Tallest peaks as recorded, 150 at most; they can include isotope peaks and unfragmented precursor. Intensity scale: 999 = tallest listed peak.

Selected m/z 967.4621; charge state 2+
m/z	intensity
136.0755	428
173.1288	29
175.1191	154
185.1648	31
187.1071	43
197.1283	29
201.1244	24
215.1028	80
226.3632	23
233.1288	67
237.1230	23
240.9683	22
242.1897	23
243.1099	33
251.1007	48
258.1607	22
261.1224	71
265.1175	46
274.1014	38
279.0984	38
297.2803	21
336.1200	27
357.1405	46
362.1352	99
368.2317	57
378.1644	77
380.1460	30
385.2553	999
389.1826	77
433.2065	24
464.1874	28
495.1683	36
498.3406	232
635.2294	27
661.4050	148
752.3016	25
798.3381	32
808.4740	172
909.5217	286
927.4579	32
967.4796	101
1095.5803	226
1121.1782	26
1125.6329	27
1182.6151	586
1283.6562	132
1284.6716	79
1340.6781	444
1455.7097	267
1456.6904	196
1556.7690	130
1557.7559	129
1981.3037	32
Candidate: VDYTDGTSE(+57.02)TFYIPLR (90%)
Molecular formula: C87H128N20O30
Calculated monoisotopic mass: 1932.9105 Da
Intensity explained: 79%
Neutral mass: 1932.910 Da
Ions assigned:
mz,ion
136.08,imm Y
175.12,y1
187.11,a2
215.10,b2
237.12,int YT-CO
251.10,int DY-CO
265.12,int YT
274.10,int SE(+57.02)
279.10,int DY
362.14,int DYT-H2O
368.23,y3-NH3
378.16,b3
380.15,int DYT
385.26,y3
495.17,int DYTD
498.34,y4
661.41,y5
752.30,b7
808.47,y6
909.52,y7
1095.58,y8
1182.62,y9
1283.66,y10
1340.68,y11
1455.71,y12
1556.77,y13

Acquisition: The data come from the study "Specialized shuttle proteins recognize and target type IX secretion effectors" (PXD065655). The origin of the sample is Flavobacterium johnsoniae. Conditions of this sample: strain: CJ1827 (streptomycin-resistant derivative of ATCC 17061); material: cell lysate; medium: Casitone Yeast Extract (CYE); extract: anti-GFP co-immunoprecipitation after DSSO cross-linking. Digestion: trypsin. The measurements were made on Q Exactive Plus. These are deconvoluted peaks, so an ion of higher charge, the precursor included, can appear at its 1+ m/z.